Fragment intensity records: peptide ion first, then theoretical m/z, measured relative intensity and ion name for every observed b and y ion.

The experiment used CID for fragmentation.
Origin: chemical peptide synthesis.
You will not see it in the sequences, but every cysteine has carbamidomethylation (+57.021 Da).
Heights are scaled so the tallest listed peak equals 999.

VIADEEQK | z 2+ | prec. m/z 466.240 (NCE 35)
147.1128	41	y1
213.1598	272	b2
275.1714	21	y2
284.1969	41	b3
360.1639	36	y6++
404.2140	17	y3
528.2664	13	b5
533.2566	81	y4
648.2835	96	y5
657.3090	69	b6
719.3206	999	y6
785.3676	51	b7
832.4047	27	y7

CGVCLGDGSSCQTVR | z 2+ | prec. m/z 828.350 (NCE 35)
274.1874	28	y2
317.1278	170	b3
375.2350	68	y3
419.1978	4	y7++
477.1584	109	b4
503.2936	75	y4
505.2220	4	y9++
590.2425	170	b5
590.2748	170	y11++
647.2640	51	b6
663.3243	119	y5
670.2901	84	y12++
719.8243	89	y13++
748.3350	12	y14++
750.3563	209	y6
762.2909	270	b7
819.3124	470	b8
837.3883	103	y7
894.4098	487	y8
906.3444	49	b9
993.3765	19	b10
1009.4367	225	y9
1066.4583	999	y10
1153.4071	31	b11
1179.5422	297	y11
1281.4657	38	b12
1339.5729	323	y12
1382.5133	15	b13
1438.6414	12	y13
1481.5818	59	b14
1495.6628	1	y14

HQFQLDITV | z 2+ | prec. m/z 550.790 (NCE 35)
219.1339	200	y2
266.1248	52	b2
271.1295	6	b4++
332.2180	267	y3
385.1850	25	b6++
413.1932	22	b3
441.7271	284	b7++
447.2449	79	y4
492.2509	999	b8++
541.2518	592	b4
560.3290	26	y5
654.3358	86	b5
688.3876	6	y6
769.3628	64	b6
835.4560	11	y7
882.4468	423	b7
983.4945	68	b8

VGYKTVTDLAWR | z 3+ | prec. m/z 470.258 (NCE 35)
157.0972	62	b2
175.1190	13	y1
216.6213	23	y3++
273.1634	123	y4++
275.1552	3	b5++
320.1605	12	b3
324.6894	24	b6++
330.6768	67	y5++
361.1983	506	y2
375.2133	141	b7++
381.2007	160	y6++
430.7349	18	y7++
432.2354	999	y3
448.2554	9	b4
481.2587	13	y8++
489.2687	237	b9++
524.7873	232	b10++
545.3062	228	y9++
545.3195	228	y4
549.3031	30	b5
617.8270	79	b11++
626.8379	374	y10++
648.3715	115	b6
655.3486	546	y11++
660.3464	236	y5
749.4192	108	b7
761.3940	37	y6
860.4625	10	y7
864.4462	253	b8
961.5101	5	y8
977.5302	11	b9
1048.5674	7	b10

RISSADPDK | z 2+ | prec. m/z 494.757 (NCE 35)
147.1128	28	y1
258.1505	17	b5++
262.1397	42	y2
270.1924	6	b2
273.1319	8	y5++
315.6639	16	b6++
357.2245	15	b3
359.1925	711	y3
360.1639	120	y7++
364.1903	25	b7++
444.2565	64	b4
474.2195	210	y4
515.2936	29	b5
545.2566	47	y5
630.3206	999	b6
632.2886	43	y6
719.3206	7	y7
727.3734	22	b7
832.4047	13	y8
842.4003	89	b8

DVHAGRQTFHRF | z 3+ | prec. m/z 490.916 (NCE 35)
166.0863	31	y1
212.1030	13	b4++
215.1026	24	b2
230.1268	10	y3++
303.6610	13	y4++
318.6642	38	b6++
322.1874	13	y2
352.1616	181	b3
354.1848	17	y5++
382.6935	36	b7++
418.2141	23	y6++
423.1987	107	b4
433.2174	56	b8++
459.2463	151	y3
496.2647	13	y7++
506.7516	22	b9++
524.7754	366	y8++
560.2939	999	y9++
575.2811	27	b10++
606.3147	49	y4
628.8234	983	y10++
636.3212	28	b6
653.3316	72	b11++
678.3576	11	y11++
707.3624	29	y5
764.3798	7	b7
835.4210	22	y6
865.4275	1	b8
1012.4959	2	b9

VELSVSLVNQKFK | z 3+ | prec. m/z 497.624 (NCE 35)
147.1128	3	y1
229.1183	173	b2
294.1812	8	y2
342.2024	24	b3
382.2267	4	y6++
422.2762	2	y3
429.2344	7	b4
438.7687	6	y7++
482.2847	22	y8++
528.3028	2	b5
531.8190	45	y9++
550.3348	7	y4
575.3350	266	y10++
599.3455	21	b11++
631.8770	999	y11++
664.3777	15	y5
672.8797	8	b12++
696.3983	186	y12++
728.4189	4	b7
763.4461	8	y6
827.4873	1	b8
876.5302	3	y7
941.5302	1	b9
963.5622	3	y8
1069.5887	1	b10
1197.6837	1	b11

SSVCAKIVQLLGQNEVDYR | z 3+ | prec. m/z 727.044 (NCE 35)
227.1082	3	y3++
274.1397	4	b3
276.6425	2	y4++
317.1549	1	b6++
338.1823	246	y2
341.1638	33	y5++
373.6969	3	b7++
398.1852	3	y6++
423.2311	8	b8++
434.1704	14	b4
453.2092	295	y3
462.2145	45	y7++
487.2604	107	b9++
490.7253	80	y8++
505.2075	29	b5
543.8024	677	b10++
547.2673	149	y9++
552.2776	210	y4
600.3445	682	b11++
603.8093	73	y10++
628.8552	171	b12++
633.3025	59	b6
667.8386	89	y11++
681.3203	173	y5
692.8845	261	b13++
717.3728	28	y12++
746.3865	57	b7
749.9059	121	b14++
773.9149	6	y13++
795.3632	244	y6
814.4272	341	b15++
837.9623	18	y14++
845.4550	105	b8
863.9614	249	b16++
873.4809	31	y15++
921.4749	241	b17++
923.4218	183	y7
953.4962	97	y16++
973.5135	108	b9
980.4432	999	y8
1003.0066	224	b18++
1003.0304	224	y17++
1046.5464	5	y18++
1086.5975	136	b10
1093.5272	121	y9
1199.6816	117	b11
1206.6113	22	y10
1256.7031	44	b12
1334.6699	4	y11
1384.7617	8	b13
1498.8046	4	b14

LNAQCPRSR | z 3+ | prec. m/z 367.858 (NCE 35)
175.1190	18	y1
228.1343	224	b2
258.1561	39	y4++
262.1510	8	y2
299.1714	56	b3
338.1714	273	y5++
402.2007	232	y6++
418.2521	13	y3
427.2299	17	b4
437.7192	999	y7++
494.7407	755	y8++
515.3049	3	y4
587.2606	4	b5
684.3134	1	b6
803.3941	1	y6

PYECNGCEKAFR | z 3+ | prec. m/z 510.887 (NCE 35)
175.1190	38	y1
197.1159	8	y3++
261.1234	143	b2
261.1634	143	y4++
322.1874	41	y2
325.6847	8	y5++
390.1660	65	b3
393.2245	106	y3
405.7000	32	y6++
434.2107	75	y7++
491.2322	109	y8++
521.3195	69	y4
550.1966	22	b4
571.2475	288	y9++
635.7688	999	y10++
650.3621	75	y5
664.2396	11	b5
678.7710	24	b11++
717.3005	959	y11++
721.2610	28	b6
810.3927	9	y6
867.4141	28	y7
881.2916	8	b7
981.4571	7	y8
1010.3342	16	b8
1141.4877	4	y9

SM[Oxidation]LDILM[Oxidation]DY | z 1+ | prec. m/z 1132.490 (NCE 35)
348.1588	7	b3
444.1435	13	y3
463.1857	27	b4
557.2276	54	y4
576.2698	59	b5
670.3116	38	y5
689.3538	92	b6
785.3386	14	y6
836.3892	163	b7
898.4227	38	y7
951.4162	999	b8
1045.4580	6	y8

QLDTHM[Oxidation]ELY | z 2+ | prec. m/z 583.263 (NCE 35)
182.0812	262	y1
242.1499	35	b2
295.1652	112	y2
298.1454	1	b5++
357.1768	17	b3
371.6631	20	b6++
405.1786	3	y6++
424.2078	12	y3
436.1844	132	b7++
458.2245	9	b4
462.6920	40	y7++
492.7264	999	b8++
519.2341	16	y8++
571.2432	32	y4
595.2834	17	b5
708.3021	24	y5
742.3188	29	b6
809.3498	46	y6
871.3615	126	b7
924.3768	148	y7
984.4455	172	b8
1037.4608	13	y8

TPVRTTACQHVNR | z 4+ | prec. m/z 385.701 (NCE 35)
145.0846	1	y2++
175.1190	3	y1
199.1077	17	b2
218.4541	2	y5+++
227.6423	5	b4++
263.1483	6	y4++
278.1661	4	b5++
289.1619	11	y2
295.4767	3	y7+++
298.1761	6	b3
327.1775	3	y5++
328.6899	8	b6++
329.1593	2	y8+++
362.8418	4	y9+++
364.2085	8	b7++
388.2303	4	y3
407.1928	10	y6++
414.8755	28	y10+++
417.8803	5	b11+++
442.7114	37	y7++
444.2238	18	b8++
447.8983	424	y11+++
454.2773	2	b4
455.8946	3	b12+++
480.2492	999	y12+++
493.2353	10	y8++
508.2531	5	b9++
525.2892	8	y4
543.7591	10	y9++
555.3250	1	b5
576.7826	6	b10++
621.8096	1	y10++
626.3168	1	b11++
653.3478	2	y5
656.3726	1	b6
671.3439	1	y11++
727.4097	1	b7
813.3784	1	y6
884.4155	1	y7

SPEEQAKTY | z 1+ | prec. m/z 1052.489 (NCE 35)
314.1347	31	b3
411.2238	62	y3
443.1772	68	b4
482.2609	51	y4
571.2358	283	b5
610.3195	83	y5
642.2729	814	b6
739.3621	207	y6
770.3679	840	b7
868.4047	182	y7
871.4156	999	b8
965.4575	40	y8